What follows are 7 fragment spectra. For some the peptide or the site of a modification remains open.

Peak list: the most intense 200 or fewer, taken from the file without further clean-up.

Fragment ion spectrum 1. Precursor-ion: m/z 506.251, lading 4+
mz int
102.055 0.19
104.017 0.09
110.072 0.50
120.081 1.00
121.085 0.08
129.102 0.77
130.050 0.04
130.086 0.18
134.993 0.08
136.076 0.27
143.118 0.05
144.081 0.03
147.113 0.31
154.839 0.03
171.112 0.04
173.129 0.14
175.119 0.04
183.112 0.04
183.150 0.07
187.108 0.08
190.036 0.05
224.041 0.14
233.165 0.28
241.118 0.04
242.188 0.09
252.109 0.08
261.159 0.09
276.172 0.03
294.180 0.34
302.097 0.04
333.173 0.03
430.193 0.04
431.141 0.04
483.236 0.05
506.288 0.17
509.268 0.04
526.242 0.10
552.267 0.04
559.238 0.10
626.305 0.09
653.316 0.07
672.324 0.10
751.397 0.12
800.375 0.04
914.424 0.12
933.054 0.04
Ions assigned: 120.081 F immonium, 129.102 y1-H2O, 110.072 H immonium, 294.180 y2, 147.113 y1, 102.055 E immonium, 130.086 y1-NH3, 914.424 y7, 526.242 y8^2, 672.324 b6, 626.305 y10^2, 242.188 b2, 252.109 int. HN, 187.108 int. VS, 121.085 F immonium+i, 653.316 y5, 430.193 int. KN(deam)GE, 552.267 y4, 431.141 int. N(deam)GEE, 302.097 int. N(deam)GE, 800.375 y6, 276.172 y2-H2O
Putative IDs:
- IKN(deam)GEEVSLHNFTEEFK, probability 90%

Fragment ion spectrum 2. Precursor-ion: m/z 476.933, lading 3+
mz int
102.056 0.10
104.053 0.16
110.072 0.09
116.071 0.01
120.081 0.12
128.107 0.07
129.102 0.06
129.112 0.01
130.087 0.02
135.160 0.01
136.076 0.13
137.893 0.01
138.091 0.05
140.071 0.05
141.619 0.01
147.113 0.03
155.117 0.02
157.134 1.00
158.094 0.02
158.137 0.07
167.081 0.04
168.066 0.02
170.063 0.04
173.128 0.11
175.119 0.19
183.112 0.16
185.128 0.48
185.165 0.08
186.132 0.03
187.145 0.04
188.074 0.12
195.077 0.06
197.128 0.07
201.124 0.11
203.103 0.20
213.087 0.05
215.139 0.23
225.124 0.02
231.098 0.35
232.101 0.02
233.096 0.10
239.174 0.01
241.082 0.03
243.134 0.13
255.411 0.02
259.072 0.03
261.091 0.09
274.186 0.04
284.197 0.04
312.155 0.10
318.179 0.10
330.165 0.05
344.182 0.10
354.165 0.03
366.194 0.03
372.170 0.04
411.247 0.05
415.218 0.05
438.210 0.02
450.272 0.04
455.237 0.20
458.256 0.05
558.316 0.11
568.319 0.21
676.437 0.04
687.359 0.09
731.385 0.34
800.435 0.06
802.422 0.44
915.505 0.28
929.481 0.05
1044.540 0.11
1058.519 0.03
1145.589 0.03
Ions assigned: 157.134 a2, 185.128 b2, 802.422 y6, 231.098 int. TE, 731.385 y5, 915.505 y7, 215.139 int. EL-CO, 568.319 y4, 455.237 y3, 203.103 int. TE-CO, 175.119 y1, 183.112 int. VT-H2O, 136.076 Y immonium, 243.134 int. EL, 173.128 int. VT-CO, 201.124 int. VT, 1044.540 y8, 344.182 int. TEL, 312.155 int. VTE-H2O, 102.056 E immonium, 318.179 y2, 110.072 H immonium, 158.137 a2+i, 330.165 int. VTE, 213.087 int. TE-H2O, 415.218 int. TELA, 458.256 y7^2, 284.197 b3, 366.194 y5^2, 1145.589 y9, 186.132 b2+i, 438.210 y3-NH3, 225.124 int. EL-H2O, 158.094 y1-NH3, 232.101 int. TE+i, 129.112 R immonium
Putative IDs:
- ALVTELAYLHE(me)R, probability 90%

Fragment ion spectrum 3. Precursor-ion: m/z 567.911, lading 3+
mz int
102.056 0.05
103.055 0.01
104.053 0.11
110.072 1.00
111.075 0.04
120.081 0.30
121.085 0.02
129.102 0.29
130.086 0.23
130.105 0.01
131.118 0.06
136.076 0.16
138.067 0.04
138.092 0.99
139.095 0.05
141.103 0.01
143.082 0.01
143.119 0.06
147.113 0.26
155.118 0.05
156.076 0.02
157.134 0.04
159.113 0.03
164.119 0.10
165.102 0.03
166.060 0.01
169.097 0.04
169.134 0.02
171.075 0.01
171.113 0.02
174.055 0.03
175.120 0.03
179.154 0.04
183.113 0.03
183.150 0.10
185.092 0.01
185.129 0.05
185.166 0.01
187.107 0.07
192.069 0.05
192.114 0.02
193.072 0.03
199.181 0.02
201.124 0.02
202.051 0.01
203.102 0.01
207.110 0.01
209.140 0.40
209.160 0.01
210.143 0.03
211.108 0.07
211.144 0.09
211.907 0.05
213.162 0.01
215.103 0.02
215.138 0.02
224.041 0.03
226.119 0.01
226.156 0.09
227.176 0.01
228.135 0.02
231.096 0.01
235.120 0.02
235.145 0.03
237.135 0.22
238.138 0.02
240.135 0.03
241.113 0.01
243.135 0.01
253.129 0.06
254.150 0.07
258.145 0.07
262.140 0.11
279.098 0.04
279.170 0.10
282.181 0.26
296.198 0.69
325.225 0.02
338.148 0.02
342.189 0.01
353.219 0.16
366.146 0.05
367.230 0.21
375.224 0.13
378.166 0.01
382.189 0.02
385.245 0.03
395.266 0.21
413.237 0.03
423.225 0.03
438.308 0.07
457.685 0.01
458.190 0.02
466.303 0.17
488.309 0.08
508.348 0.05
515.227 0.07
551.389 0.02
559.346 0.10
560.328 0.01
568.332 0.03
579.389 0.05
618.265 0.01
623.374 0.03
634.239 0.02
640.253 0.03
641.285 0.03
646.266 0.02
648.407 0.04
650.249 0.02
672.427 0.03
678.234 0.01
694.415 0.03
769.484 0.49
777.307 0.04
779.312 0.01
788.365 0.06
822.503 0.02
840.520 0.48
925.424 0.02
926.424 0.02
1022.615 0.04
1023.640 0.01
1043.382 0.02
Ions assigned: 110.072 H immonium, 209.140 a2, 120.081 F immonium, 129.102 y1-H2O, 147.113 y1, 130.086 y1-NH3, 237.135 b2, 136.076 Y immonium, 104.053 M immonium, 258.145 y2-H2O, 515.227 b4, 788.365 y5, 102.056 E immonium, 777.307 b6, 111.075 H immonium+i, 423.225 y3, 640.253 b9^2, 210.143 a2+i, 641.285 y4, 926.424 y6+i, 925.424 y6, 238.138 b2+i, 121.085 F immonium+i, 646.266 b5, 382.189 b3-H2O, 457.685 b7^2, 378.166 int. VYD, 130.105 y1-H2O+i
Putative IDs:
- HVYDMMHFW(diox)FEK, probability 75%

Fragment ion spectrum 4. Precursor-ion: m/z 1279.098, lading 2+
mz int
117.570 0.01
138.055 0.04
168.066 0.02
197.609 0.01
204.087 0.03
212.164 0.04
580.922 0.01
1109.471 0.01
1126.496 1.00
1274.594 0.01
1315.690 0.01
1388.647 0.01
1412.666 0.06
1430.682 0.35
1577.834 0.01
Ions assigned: none made
Putative IDs: no peptide assigned

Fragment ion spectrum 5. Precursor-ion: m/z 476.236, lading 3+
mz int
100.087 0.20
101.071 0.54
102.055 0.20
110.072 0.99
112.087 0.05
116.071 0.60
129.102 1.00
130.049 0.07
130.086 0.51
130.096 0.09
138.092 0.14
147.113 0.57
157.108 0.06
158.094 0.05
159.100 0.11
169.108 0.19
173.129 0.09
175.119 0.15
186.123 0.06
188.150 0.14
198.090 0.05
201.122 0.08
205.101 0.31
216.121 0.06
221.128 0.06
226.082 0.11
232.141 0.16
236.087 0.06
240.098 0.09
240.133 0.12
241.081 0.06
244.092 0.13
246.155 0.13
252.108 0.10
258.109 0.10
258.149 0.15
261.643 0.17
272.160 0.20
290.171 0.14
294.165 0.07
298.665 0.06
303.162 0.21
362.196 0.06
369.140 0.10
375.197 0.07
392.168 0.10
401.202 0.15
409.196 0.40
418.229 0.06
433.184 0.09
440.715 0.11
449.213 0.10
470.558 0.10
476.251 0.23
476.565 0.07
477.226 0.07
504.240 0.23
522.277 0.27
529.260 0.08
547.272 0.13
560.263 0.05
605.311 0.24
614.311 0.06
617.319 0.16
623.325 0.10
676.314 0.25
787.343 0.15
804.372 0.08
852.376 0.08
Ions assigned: 129.102 y1-H2O, 110.072 H immonium, 147.113 y1, 101.071 Q immonium, 130.086 y1-NH3, 409.196 b3, 205.101 b3^2, 522.277 b4, 676.314 y5, 605.311 b5-H2O, 303.162 b5-H2O^2, 272.160 y2-H2O, 102.055 E immonium, 261.643 b4^2, 401.202 y3-NH3, 787.343 y6-NH3, 290.171 y2, 547.272 y4, 440.715 b7^2, 392.168 b3-NH3, 623.325 b5, 258.109 int. QE, 470.558 precursor-NH3^3, 240.098 int. QE-H2O, 529.260 y4-H2O, 804.372 y6, 294.165 b2, 418.229 y3, 560.263 b9-H2O^2, 112.087 R-NH3 immonium
Putative IDs:
- HRDLTQEEQE(me)K, probability 90%

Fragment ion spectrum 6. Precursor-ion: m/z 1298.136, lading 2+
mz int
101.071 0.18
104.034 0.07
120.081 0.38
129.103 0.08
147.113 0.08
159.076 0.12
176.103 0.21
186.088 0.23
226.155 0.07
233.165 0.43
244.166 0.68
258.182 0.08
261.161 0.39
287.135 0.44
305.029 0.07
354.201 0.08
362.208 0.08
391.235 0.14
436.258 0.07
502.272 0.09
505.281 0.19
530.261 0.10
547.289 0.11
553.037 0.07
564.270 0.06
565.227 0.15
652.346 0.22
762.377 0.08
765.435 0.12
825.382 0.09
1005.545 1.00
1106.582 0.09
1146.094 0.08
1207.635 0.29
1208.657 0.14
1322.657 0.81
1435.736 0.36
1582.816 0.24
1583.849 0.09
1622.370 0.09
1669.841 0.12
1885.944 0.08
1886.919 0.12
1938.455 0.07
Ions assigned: 1005.545 y8, 1322.657 y11, 244.166 y2, 287.135 int. TGQ, 233.165 a2, 261.161 b2, 120.081 F immonium, 1435.736 y12, 1207.635 y10, 1582.816 y13, 186.088 int. GQ, 652.346 y5, 505.281 y4, 101.071 Q immonium, 391.235 y3, 1669.841 y14, 159.076 int. TG, 765.435 y6, 547.289 b5, 530.261 b5-NH3, 1106.582 y9, 825.382 b7, 129.103 y1-H2O, 362.208 b3, 1885.944 y16, 354.201 int. PE(me)L, 147.113 y1, 226.155 y2-H2O
Putative IDs:
- FLTGQYDTSFIDTTPE(me)LFNFPK, probability 90%

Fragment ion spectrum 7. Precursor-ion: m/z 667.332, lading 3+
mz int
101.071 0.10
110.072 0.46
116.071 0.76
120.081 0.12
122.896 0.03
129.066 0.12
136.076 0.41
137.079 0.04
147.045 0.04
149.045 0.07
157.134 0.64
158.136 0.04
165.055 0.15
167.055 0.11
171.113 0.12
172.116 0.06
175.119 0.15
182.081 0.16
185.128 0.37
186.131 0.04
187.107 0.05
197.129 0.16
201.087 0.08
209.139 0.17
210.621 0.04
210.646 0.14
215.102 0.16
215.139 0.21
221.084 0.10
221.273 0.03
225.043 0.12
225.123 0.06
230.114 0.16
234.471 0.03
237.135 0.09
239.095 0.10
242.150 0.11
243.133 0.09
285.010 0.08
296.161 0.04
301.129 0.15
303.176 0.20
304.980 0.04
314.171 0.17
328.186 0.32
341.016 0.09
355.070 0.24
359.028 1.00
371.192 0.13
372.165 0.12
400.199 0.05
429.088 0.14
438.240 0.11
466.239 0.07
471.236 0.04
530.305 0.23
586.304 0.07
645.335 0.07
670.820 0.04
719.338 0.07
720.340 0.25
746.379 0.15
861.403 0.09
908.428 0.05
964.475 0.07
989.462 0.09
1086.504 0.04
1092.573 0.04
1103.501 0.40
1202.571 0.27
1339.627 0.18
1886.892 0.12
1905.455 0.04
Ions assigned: 157.134 a2, 110.072 H immonium, 136.076 Y immonium, 1103.501 y10, 185.128 b2, 328.186 b3, 1202.571 y11, 530.305 y5, 303.176 y3, 1339.627 y12, 314.171 int. AE(me)V, 746.379 y7, 175.119 y1, 1886.892 y17, 372.165 int. AYH, 242.150 int. IGA, 101.071 Q immonium, 861.403 y8, 989.462 y9, 645.335 y6, 908.428 y16^2, 400.199 int. YHV, 296.161 int. AE(me)V-H2O, 137.079 Y immonium+i, 471.236 int. VAYH, 158.136 a2+i, 186.131 b2+i
Putative IDs:
- IAE(me)VAYHVNQDTDNIGAR, probability 70%

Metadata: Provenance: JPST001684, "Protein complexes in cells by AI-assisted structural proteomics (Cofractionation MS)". The sample under study is from Bacillus subtilis subsp. subtilis str. 168. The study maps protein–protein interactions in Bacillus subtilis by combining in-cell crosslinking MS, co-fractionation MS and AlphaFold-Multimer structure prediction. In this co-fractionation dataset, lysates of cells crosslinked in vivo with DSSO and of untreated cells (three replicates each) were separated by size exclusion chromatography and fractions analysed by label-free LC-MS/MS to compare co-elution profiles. Protease used: trypsin. MS instrument: Q Exactive.